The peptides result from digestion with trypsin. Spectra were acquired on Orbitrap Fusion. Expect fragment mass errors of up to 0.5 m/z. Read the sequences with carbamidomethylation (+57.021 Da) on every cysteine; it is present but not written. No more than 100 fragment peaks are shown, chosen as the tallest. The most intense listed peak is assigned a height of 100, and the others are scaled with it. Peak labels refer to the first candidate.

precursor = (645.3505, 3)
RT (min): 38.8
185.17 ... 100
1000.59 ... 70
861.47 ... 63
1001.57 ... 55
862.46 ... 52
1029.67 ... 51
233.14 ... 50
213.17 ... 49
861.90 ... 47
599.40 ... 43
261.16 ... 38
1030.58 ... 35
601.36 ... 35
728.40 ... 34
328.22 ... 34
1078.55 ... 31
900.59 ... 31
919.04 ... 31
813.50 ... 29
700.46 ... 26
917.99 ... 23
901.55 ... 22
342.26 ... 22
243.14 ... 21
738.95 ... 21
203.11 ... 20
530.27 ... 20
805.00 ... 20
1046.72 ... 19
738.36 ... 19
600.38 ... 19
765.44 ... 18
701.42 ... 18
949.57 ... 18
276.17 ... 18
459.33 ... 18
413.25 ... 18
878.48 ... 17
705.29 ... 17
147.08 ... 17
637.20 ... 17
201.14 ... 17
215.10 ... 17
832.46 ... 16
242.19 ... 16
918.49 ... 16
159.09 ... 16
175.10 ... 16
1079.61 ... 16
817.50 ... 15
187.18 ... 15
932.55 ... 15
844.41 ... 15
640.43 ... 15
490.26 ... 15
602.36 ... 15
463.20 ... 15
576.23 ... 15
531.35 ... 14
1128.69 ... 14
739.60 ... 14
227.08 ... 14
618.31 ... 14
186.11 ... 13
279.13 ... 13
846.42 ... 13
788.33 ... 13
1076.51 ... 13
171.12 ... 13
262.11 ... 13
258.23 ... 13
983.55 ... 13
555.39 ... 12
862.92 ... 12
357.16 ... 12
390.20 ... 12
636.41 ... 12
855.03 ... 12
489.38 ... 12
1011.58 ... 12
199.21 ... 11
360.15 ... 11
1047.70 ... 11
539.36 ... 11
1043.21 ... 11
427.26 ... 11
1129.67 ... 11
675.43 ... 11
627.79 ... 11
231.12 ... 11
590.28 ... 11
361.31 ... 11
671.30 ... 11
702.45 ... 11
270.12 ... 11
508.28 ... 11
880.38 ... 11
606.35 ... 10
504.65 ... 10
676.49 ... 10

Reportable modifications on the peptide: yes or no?
No modifications to list.

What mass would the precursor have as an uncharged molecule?
1933.030 Da, where the mass equals 3 times (m/z − 1.00728).

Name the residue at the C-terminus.
K, that is, lysine.

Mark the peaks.
y1 = 147.08, y2 = 276.17, y4 = 490.26, y6 = 675.43, y9 = 1000.59, y10 = 1128.69, y13²⁺ = 738.36, y15²⁺ = 861.47, y16²⁺ = 917.99, b2 = 213.17, b3 = 328.22, b4 = 459.33, b5 = 606.35, a2 = 185.17, y9 iso1 = 1001.57, y10 iso1 = 1129.67

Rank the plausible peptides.
VLDMFSIKPIDNATLEK
Posterior probability: 0.99

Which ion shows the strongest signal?
At m/z 185.17 the ion is a2, which denotes the first 2 residues (VL), charge 1+, minus CO.

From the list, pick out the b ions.
b2, b3, b4 and b5.